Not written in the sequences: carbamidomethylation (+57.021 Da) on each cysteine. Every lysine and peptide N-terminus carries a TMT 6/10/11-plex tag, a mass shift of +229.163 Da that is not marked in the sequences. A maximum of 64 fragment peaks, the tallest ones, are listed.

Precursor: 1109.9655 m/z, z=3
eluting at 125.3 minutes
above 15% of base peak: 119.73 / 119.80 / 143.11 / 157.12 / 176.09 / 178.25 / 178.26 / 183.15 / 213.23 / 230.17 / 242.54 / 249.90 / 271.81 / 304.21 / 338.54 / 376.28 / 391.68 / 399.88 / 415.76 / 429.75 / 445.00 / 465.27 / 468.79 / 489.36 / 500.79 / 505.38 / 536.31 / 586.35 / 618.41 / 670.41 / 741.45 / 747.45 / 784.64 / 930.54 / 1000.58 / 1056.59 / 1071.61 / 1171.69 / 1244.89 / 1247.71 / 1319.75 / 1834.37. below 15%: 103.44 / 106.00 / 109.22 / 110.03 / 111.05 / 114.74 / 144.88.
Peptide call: ISM(ox)APLAAAVAEEGGIGLIAGSGLSVEELK
Assignment confidence: weak
Precursor neutral mass: 3326.875 Da
Fragment assignments: 230.17 intact tag | 376.28 y1 | 489.36 y2 | 618.41 y3 | 747.45 y4 | 1000.58 b8 | 1071.61 b9 | 1247.71 y10

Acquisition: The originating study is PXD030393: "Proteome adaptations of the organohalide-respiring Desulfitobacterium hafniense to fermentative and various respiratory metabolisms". The sample comes from Desulfitobacterium hafniense DCB-2. Sample conditions: strain: DCB-2; material: cells; extract: OFF-Gel peptide fraction; fraction: 02. Cleavage enzyme: trypsin. Spectra from Orbitrap Fusion Lumos, fragmentation method HCD.